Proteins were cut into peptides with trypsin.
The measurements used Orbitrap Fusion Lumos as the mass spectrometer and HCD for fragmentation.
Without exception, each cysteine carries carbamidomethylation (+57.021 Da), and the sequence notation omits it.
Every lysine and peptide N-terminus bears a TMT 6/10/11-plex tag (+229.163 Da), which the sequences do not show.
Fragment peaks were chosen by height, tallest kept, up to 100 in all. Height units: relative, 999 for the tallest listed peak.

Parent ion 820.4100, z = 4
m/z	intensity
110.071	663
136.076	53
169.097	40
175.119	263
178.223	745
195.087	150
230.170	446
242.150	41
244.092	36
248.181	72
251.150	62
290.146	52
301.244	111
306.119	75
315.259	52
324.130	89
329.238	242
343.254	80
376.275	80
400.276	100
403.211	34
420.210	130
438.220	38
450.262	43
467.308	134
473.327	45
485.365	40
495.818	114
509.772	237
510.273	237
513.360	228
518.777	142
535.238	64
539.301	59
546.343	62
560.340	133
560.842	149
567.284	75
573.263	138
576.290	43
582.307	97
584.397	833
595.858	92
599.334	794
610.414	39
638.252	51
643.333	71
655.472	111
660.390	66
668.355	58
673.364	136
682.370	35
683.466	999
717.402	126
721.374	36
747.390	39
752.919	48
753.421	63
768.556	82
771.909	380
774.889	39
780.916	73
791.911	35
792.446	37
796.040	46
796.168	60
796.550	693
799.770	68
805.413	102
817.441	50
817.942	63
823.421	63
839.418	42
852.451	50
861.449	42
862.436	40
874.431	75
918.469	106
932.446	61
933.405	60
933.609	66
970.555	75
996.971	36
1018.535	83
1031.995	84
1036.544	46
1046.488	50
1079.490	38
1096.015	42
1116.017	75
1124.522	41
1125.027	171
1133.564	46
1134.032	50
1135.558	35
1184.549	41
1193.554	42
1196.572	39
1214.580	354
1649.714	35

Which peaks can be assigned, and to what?
mz,ion
175.119,y1 +R
599.334,y5
343.254,b1 +L
400.276,b2 +G
513.360,b3 +I
584.397,b4 +A
683.466,b5 +V
796.550,b6 +I
933.609,b7 +H
467.308,b7^2+
495.818,b8^2+ +G
560.340,b9^2+ +E
595.858,b10^2+ +A
717.402,b12^2+ +QD
752.919,b13^2+ +A
817.441,b14^2+ +E
918.469,b16^2+ +SD
582.307,y5-NH3
668.355,y6-H3PO4
805.413,y7-H3PO4
403.211,y7-H3PO4^2+
1018.535,y9-H3PO4
509.772,y9-H3PO4^2+
1133.564,y10-H3PO4
567.284,y10-H3PO4^2+
673.364,y12-H3PO4^2+
874.431,y16-H3PO4^2+
1096.015,y20-H3PO4^2+
1124.522,y21-H3PO4^2+
852.451,b15-NH3^2+
315.259,a1
485.365,a3
655.472,a5
768.556,a6
195.087,int. HG
242.150,int. GIA
244.092,int. QD
251.150,int. IH
306.119,int. HGE-H2O
324.130,int. HGE
110.071,immonium H
230.170,intact tag
510.273,y9-H3PO4^2+ isotope
560.842,b9^2+ isotope
753.421,b13^2+ isotope
817.942,b14^2+ isotope

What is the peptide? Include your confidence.
LGIAVIHGEAQDAESDLVDGRHS[+79.9663]PPMVR
P(correct): 99%

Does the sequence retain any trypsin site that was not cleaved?
Missed cleavage count: 1; located after R21.

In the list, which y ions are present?
y1 and y5.

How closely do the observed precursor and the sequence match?
The theoretical value, m/z 820.4102, yields a relative error of -0.3 ppm.

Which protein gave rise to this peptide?
Phosphoribosyl pyrophosphate synthase-associated protein 2 (Prpsap2, Q8R574), residues 205 to 232.